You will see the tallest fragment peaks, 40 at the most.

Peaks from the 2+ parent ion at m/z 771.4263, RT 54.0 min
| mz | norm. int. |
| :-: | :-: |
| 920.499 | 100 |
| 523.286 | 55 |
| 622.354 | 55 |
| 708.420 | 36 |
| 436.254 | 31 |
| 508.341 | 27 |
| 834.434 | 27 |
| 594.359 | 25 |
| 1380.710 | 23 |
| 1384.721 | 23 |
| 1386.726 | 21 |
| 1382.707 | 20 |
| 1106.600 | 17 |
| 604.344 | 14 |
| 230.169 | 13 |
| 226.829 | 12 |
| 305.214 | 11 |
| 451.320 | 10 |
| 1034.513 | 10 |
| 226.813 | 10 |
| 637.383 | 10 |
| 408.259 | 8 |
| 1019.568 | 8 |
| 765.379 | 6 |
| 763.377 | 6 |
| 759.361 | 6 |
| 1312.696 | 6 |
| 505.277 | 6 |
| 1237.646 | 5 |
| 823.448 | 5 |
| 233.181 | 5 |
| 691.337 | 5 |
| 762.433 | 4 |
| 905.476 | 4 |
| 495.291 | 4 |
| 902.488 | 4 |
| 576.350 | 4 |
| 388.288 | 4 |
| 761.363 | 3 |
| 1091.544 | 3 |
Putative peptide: (tmtpro)-MSVPDAEGK(tmtpro) (firm)
Mods: a TMTpro tag on the N-terminus and a TMTpro tag on K9; Calculated mass: 1540.8416 Da; Mass error: -2.3 ppm; Intensity explained: 73%; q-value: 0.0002; Precursor neutral mass: 1540.838 Da; Order not shown by the fragments: none
Ions assigned:
920.499,y6
523.286,b2
622.354,b3
708.420,y4
436.254,b1
508.341,y2
834.434,b5
594.359,a3
1106.600,y8
604.344,b3-H2O
305.214,cleaved tag
451.320,y1
1034.513,b7
637.383,y3
408.259,a1
1019.568,y7
505.277,b2-H2O
823.448,y5
905.476,b6
495.291,a2
902.488,y6-H2O
1091.544,b8

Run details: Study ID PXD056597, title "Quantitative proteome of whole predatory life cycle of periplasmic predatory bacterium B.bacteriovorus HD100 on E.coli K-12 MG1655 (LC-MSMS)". Species sampled: Bdellovibrio bacteriovorus HD100. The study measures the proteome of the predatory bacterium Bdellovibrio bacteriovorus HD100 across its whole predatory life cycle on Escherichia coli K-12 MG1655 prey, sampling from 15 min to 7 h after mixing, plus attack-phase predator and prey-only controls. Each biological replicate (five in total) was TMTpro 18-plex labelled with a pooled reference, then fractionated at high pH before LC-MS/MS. The peptides result from digestion with trypsin. Mass spectrometer: Orbitrap Fusion Lumos.